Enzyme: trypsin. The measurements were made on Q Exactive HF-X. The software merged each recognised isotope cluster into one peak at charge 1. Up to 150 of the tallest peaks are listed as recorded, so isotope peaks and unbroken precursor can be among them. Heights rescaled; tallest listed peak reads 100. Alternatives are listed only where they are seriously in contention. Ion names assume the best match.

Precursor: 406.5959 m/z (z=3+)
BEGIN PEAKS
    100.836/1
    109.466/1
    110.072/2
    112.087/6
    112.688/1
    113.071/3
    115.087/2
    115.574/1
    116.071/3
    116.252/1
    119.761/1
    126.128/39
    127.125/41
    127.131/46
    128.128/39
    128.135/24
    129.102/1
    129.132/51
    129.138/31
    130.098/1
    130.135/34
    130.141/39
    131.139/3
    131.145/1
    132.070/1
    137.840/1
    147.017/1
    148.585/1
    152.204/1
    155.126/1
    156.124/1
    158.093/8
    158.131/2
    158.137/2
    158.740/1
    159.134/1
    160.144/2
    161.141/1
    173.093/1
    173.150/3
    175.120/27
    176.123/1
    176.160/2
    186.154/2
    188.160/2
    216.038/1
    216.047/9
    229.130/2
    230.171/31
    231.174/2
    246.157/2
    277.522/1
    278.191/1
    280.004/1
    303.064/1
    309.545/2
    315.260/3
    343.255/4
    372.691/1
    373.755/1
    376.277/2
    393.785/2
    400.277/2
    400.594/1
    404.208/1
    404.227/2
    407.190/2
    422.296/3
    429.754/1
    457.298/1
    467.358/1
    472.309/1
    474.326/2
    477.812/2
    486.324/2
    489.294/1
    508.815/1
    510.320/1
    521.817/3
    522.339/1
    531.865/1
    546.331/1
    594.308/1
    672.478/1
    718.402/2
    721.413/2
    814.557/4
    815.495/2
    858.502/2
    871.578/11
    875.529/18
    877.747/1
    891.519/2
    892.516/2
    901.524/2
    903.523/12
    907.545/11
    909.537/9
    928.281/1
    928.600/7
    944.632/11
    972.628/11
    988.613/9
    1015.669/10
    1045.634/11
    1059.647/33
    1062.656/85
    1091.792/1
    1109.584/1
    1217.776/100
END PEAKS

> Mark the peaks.
| m/z | ion |
|---|---|
| 112.087 | imm(R-NH3) |
| 126.128 | tag reporter |
| 127.125 | tag reporter |
| 127.131 | tag reporter |
| 128.128 | tag reporter |
| 128.135 | tag reporter |
| 129.132 | tag reporter |
| 129.138 | tag reporter |
| 130.135 | tag reporter |
| 130.141 | tag reporter |
| 131.139 | tag reporter |
| 131.145 | tag reporter |
| 158.093 | y1-NH3 |
| 175.120 | y1 |
| 176.123 | y1 isotope |
| 229.130 | y2-NH3 |
| 230.171 | tag ion |
| 231.174 | tag ion isotope |
| 246.157 | y2 |
| 315.260 | a1 |
| 343.255 | b1 |
| 400.277 | b2 |
| 400.594 | precursor-H2O+++ |
| 404.227 | y4 |
| 429.754 | y7-NH3++ |
| 457.298 | b3 |
| 472.309 | int. GGK[TMT6plex] |
| 477.812 | b6-H2O++ |
| 522.339 | b7++ |
| 814.557 | b4 |
| 858.502 | y7-NH3 |
| 871.578 | b5 |
| 875.529 | y7 |
| 944.632 | a6 |
| 972.628 | b6 |
| 1217.776 | precursor |

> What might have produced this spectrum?
[TMT6plex]-IGGK[TMT6plex]GTAR - 0.99

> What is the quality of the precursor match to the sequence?
From the calculated m/z, 406.5959, an error of +0.1 ppm follows.

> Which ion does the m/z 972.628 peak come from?
m/z: 972.628 | Ion: b6 | Description: the first 6 residues (IGGKGT), charge 1+

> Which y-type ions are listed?
y1, y2, y4 and y7.

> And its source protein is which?
Transcription factor BTF3 (BTF3, P20290), residues 64 to 71; it is shared, with other genes numbering 1.